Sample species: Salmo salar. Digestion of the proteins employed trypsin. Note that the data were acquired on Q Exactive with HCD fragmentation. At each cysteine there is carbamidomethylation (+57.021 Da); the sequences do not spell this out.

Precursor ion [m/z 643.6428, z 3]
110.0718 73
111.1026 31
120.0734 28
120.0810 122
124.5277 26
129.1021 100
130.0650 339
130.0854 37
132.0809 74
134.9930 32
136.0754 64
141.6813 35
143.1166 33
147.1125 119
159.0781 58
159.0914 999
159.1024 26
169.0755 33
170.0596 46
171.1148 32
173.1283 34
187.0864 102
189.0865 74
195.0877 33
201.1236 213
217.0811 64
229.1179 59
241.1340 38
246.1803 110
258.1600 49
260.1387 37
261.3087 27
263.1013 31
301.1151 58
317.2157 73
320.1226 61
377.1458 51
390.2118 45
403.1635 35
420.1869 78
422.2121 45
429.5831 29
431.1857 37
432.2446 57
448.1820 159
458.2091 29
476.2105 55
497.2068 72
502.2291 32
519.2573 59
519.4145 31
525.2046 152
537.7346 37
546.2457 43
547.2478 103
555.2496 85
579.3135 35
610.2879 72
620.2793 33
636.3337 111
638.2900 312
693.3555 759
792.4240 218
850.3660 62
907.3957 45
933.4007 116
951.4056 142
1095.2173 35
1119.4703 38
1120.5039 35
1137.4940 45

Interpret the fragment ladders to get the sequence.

Since the precursor at m/z 643.6428 has charge 3+, its neutral mass is 1927.907 Da.

y series, C-terminal residue first, counted from water plus a proton (19.018):
y1 147.1125: +128.0947 = K
y2 246.1803: +99.0678 = V
y3 317.2157: +71.0354 = A
y4 432.2446: +115.0289 = D
y5 579.3135: +147.0689 = F
y6 636.3337: +57.0202 = G
y7 693.3555: +57.0218 = G
y8 792.4240: +99.0685 = V
Interval from the last y ion to the full peptide (MH+): 1136.49 = residues not identified by this step

b ions in order from the N-terminus, measured from a proton (1.007):
b2 217.0811: +216.0738 = possibly D + T, or E + S
b? 525.2046: +308.1235 = residues not identified by this step
b? 638.2900: +113.0854 = L/I
b? 850.3660: +212.0760 = possibly D + P
b? 951.4056: +101.0396 = T
b? 1137.4940: +186.0884 = W

From these steps alone: (216.0738 Da)(308.1235 Da)L(212.0760 Da)TWVGGFDAVK. Leu and Ile weigh the same, so both are written L.

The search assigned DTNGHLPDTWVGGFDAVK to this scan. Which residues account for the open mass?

DT accounts for the 216.0738 gap (calc. 216.075).
NGH accounts for the 308.1235 gap (calc. 308.123).
PD accounts for the 212.0760 gap (calc. 212.080).
The whole peptide comes to 1927.906 Da, against 1927.907 measured.

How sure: 0.99
Marked peaks:
| m/z | ion |
|---|---|
| 110.07 | Imm-H |
| 120.08 | Imm-F |
| 129.10 | y1-H2O |
| 130.09 | y1-NH3 |
| 147.11 | y1 |
| 159.09 | Imm-W |
| 189.09 | a2 |
| 195.09 | int GH |
| 217.08 | b2 |
| 246.18 | y2 |
| 263.10 | int FD |
| 317.22 | y3 |
| 320.12 | int GFD |
| 377.15 | int GGFD |
| 403.16 | int DTW |
| 422.21 | int NGHL |
| 432.24 | y4 |
| 476.21 | b9++ |
| 497.21 | a5 |
| 502.23 | int DTWV |
| 525.20 | b5 |
| 579.31 | y5 |
| 620.28 | b6-H2O |
| 636.33 | y6 |
| 638.29 | b6 |
| 693.36 | y7 |
| 792.42 | y8 |
| 850.37 | b8 |
| 933.40 | b9-H2O |
| 951.41 | b9 |
| 1137.49 | b10 |